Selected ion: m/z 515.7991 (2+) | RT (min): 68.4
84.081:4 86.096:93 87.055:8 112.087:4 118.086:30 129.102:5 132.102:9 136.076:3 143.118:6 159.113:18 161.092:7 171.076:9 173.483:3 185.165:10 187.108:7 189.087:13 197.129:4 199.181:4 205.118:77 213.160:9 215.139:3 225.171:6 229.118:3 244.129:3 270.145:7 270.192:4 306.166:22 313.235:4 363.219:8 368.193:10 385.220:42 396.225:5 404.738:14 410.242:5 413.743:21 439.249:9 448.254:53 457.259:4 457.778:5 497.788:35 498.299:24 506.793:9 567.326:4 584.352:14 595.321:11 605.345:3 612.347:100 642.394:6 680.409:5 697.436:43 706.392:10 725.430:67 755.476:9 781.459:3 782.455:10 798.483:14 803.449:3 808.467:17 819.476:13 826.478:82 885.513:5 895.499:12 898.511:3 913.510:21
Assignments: 118.086: y1 +V, 205.118: y2 +S, 306.166: y3 +T, 270.192: b2 +RL, 385.220: b3 +D, 498.299: b4 +I, 612.347: b5 +N, 725.430: b6 +I, 363.219: b6^2+, 826.478: b7 +T, 413.743: b7^2+, 913.510: b8 +S, 457.259: b8^2+, 187.108: y2-18, 368.193: b3-17, 595.321: b5-17, 808.467: b7-18, 404.738: b7-18^2+, 895.499: b8-18, 448.254: b8-18^2+, 584.352: a5, 697.436: a6, 798.483: a7, 885.513: a8, 506.793: precursor-18^2+, 161.092: internal TS-28, 171.076: internal TS-18, 189.087: internal TS, 197.129: internal IT-18, 215.139: internal IT, 229.118: internal LD, 86.096: immonium L/I, 87.055: immonium N, 112.087: immonium R-17
Top hit: RLDINITSV
Reliability: near certain
PTMs: none
Elemental formula: C44H79N13O15
Calculated mass: 1029.5819 Da
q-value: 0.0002
Protein: Intermembrane lipid transfer protein VPS13D (VPS13D, Q5THJ4)
Organism: Homo sapiens
Neutral mass: 1029.584 Da
Order taken from the database: R1-L2

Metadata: The sample under study is from Homo sapiens. Recorded for this sample: run type: fraction series; strain: SK-N-MC expressing HLA-A*02:01; material: cells; health: Ewing sarcoma; treatment: interferon gamma; dose: 100 IU/mL; time: 24 h; extract: HLA class I peptides (bb7.2 immunoprecipitation); fraction: 2. Protease digestion: not performed. Measured on Orbitrap Fusion (HCD).